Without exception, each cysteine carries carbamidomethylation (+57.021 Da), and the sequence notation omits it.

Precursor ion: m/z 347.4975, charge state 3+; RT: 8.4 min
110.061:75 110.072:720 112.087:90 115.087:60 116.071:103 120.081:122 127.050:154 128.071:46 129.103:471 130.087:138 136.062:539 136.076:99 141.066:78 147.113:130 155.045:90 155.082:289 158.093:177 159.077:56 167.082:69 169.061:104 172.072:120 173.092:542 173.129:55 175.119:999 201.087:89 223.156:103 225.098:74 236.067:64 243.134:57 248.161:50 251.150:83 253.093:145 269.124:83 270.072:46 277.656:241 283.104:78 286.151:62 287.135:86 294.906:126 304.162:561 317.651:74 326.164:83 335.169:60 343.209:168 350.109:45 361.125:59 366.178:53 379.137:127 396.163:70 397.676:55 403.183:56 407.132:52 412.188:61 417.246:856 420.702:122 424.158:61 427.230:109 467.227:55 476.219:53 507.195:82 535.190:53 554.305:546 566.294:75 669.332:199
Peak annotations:
175.119,y(1) +R
304.162,y(2) +E
417.246,y(3) +I
554.305,y(4) +H
277.656,y(4)^2
669.332,y(5) +D
335.169,y(5)^2
420.702,y(7)^2 +GN
201.087,b(2) +AE
158.093,y(1)-NH3
286.151,y(2)-H2O
287.135,y(2)-NH3
326.164,y(5)-H2O^2
412.188,y(7)-NH3^2
476.219,y(8)-H2O^2
173.092,a(2)
172.072,internal-GN
223.156,internal-HI-CO
225.098,internal-DH-CO
243.134,internal-IE
251.150,internal-HI
253.093,internal-DH
366.178,internal-DHI
424.158,internal-GNDH
110.072,imm(H)
112.087,imm(R-NH3)
Peptide: AEGNDHIER - confident
PTMs: none; Elemental formula: C41H65N15O17; Monoisotopic mass: 1039.4683 Da; Precursor error: +2.3 ppm; Explained intensity: 60%; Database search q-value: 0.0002; Protein match: BOS complex subunit NOMO1 (Nomo1, Q6GQT9); Precursor neutral mass: 1039.471 Da

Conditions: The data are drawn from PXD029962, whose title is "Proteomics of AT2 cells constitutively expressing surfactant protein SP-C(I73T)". Organism: Mus musculus. Recorded for this sample: strain: C57BL/6J; material: isolated lung alveolar type 2 cells; genotype: wild type (WT/CreERT). Protein digestion was performed with trypsin. MS2 spectra: HCD, acquired on Q Exactive HF.